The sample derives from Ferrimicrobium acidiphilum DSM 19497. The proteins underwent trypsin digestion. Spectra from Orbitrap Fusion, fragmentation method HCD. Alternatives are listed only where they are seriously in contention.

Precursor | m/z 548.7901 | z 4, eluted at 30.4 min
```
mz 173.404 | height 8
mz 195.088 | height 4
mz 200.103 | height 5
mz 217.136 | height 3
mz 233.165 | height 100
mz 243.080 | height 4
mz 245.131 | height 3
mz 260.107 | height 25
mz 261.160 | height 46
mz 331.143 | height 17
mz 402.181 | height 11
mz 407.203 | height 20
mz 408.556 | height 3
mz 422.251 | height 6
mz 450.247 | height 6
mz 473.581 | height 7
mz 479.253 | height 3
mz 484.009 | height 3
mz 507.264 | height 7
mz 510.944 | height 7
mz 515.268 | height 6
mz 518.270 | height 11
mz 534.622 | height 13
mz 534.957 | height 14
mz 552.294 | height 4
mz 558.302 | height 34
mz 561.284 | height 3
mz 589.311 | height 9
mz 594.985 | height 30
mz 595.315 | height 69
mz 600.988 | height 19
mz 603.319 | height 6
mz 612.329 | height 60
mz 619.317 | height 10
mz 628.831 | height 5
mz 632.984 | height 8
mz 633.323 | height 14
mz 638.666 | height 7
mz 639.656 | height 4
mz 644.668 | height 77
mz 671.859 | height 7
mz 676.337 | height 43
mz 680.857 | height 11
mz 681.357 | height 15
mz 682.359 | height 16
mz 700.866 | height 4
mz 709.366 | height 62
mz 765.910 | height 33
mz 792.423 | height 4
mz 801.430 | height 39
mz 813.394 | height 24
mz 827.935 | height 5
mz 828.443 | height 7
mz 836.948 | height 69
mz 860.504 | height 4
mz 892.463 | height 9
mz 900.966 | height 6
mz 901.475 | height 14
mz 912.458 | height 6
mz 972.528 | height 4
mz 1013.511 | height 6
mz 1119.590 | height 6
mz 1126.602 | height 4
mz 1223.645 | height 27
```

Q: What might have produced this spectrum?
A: FLMQAAIGHPLTVHGTGGQTR
How sure: 0.99
Lower-ranked matches: none

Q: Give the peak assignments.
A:
195.09	int GH
200.10	int QA
217.14	int LM-28
233.17	a2
245.13	int LM
260.11	int MQ
261.16	b2
331.14	int MQA
402.18	int MQAA
407.20	y8^2
408.56	y12^3
507.26	y10^2
510.94	y15^3
518.27	y5
534.62	y16^3
534.96	y16^3 M+1
558.30	y17^3
600.99	y18^3
603.32	y12-18^2
612.33	y12^2
619.32	y6
644.67	y19^3
671.86	y13-18^2
676.34	y7
680.86	y13^2
681.36	y13^2 M+1
682.36	y20^3
709.37	y14^2
765.91	y15^2
792.42	y16-18^2
801.43	y16^2
813.39	y8
827.94	y17-18^2
828.44	y17-17^2
836.95	y17^2
892.46	y18-17^2
912.46	y9
1013.51	y10
1126.60	y11
1223.65	y12

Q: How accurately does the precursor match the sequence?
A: Calculated m/z: 548.7903; error: -0.3 ppm.

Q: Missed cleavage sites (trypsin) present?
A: The peptide contains none.

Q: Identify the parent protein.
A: NAD dependent epimerase/dehydratase family protein (FEAC_10160, A0A0D8FYD1), residues 223 to 243.